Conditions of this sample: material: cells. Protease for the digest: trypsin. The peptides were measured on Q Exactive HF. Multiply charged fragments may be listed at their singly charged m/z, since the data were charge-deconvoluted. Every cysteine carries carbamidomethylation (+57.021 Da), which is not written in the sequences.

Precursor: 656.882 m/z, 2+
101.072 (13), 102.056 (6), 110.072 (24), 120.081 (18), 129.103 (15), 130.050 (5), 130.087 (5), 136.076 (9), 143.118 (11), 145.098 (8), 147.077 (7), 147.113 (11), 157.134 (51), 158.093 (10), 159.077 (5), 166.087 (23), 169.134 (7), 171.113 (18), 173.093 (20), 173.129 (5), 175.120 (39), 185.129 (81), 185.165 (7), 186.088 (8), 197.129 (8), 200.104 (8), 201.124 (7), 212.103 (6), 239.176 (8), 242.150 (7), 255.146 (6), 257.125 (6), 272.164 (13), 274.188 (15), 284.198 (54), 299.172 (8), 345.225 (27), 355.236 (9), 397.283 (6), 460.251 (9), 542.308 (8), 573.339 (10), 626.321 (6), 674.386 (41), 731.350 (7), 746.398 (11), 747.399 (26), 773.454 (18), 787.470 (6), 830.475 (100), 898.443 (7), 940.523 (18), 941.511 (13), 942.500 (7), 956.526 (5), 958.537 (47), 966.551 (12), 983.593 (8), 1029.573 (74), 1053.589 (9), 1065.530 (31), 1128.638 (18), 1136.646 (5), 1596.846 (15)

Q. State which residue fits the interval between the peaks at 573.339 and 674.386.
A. Observed 101.047, residue mass 101.048, matched to threonine (T).

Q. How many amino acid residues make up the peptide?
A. Peptide length = 13 residues.

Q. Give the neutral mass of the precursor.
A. (m/z − 1.00728) × 2 = 1311.749 Da.

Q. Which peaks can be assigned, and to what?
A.
- y1 +R, 175.12
- y2 +V, 274.19
- y3 +A, 345.23
- y4 +D, 460.25
- y5 +L, 573.34
- y6 +T, 674.39
- y7 +V, 773.45
- y8 +G, 830.48
- y9 +Q, 958.54
- y10 +A, 1029.57
- y11 +V, 1128.64
- b2 +AI, 185.13
- b3 +V, 284.20
- b4 +A, 355.24
- y1-NH3, 158.09
- y9-H2O, 940.52
- y9-NH3, 941.51
- a2, 157.13
- VA-CO internal, 143.12
- VA internal, 171.11
- VT-CO internal, 173.13
- QG internal, 186.09
- AQ internal, 200.10
- VT internal, 201.12
- AQG internal, 257.13
- VAQ internal, 299.17
- imm. Q, 101.07

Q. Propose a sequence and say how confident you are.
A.
1. AIVAQGVTLDAVR: 0.99

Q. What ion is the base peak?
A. It is y8 at m/z 830.475: the last 8 residues (GVTLDAVR), charge 1+.